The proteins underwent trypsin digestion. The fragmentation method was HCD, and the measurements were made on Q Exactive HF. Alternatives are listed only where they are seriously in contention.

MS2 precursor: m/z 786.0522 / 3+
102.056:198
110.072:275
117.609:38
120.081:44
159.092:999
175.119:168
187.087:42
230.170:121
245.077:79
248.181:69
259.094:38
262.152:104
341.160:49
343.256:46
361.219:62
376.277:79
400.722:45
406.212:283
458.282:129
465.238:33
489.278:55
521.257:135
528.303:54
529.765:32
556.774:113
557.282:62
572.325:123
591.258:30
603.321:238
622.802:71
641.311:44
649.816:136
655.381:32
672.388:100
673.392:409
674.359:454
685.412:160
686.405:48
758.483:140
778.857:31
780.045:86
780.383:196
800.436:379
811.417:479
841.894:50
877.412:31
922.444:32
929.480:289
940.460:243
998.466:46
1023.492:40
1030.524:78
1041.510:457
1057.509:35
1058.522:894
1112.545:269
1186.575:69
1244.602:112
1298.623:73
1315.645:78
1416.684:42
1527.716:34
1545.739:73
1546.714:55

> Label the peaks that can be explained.
y1 +R = 175.119, y2 +S = 262.152, y3 +V = 361.219, y4 +Q = 489.278, y5 +N = 603.321, y6 +A = 674.359, y7 +H = 811.417, y7 2+ = 406.212, y8 +E = 940.460, y9 +T = 1041.510, y9 2+ = 521.257, y10 +A = 1112.545, y10 2+ = 556.774, y11 +W = 1298.623, y11 2+ = 649.816, y13 2+ +EE = 778.857, b1 +(tmt)-L = 343.256, b2 +D = 458.282, b3 +N = 572.325, b4 +L = 685.412, b5 +D = 800.436, b6 +E = 929.480, b7 +E = 1058.522, b8 +W = 1244.602, b9 +A = 1315.645, b10 +T = 1416.684, b11 +E = 1545.739, b12 2+ +H = 841.894, b13 2+ +A = 877.412, b15 2+ +NQ = 998.466, y8-H2O = 922.444, y9-H2O = 1023.492, b11-H2O = 1527.716, a7 = 1030.524, p-H2O 3+ = 780.045, p-NH3 3+ = 780.383, internal-DE = 245.077, internal-EE = 259.094, imm(E) = 102.056, imm(H) = 110.072, imm(W) = 159.092, intact tag = 230.170

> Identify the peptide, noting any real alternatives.
* (tmt)-LDNLDEEWATEHANQVSR [99%]

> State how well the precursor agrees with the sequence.
Error +2.3 ppm vs. calculated m/z 786.0504.

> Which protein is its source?
Protein odr-4 homolog (Odr4, A0A8I6AVP7), residues 64 to 81.

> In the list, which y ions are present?
y1, y2, y3, y4, y5, y6, y7, y8, y9, y10, y11 and y13.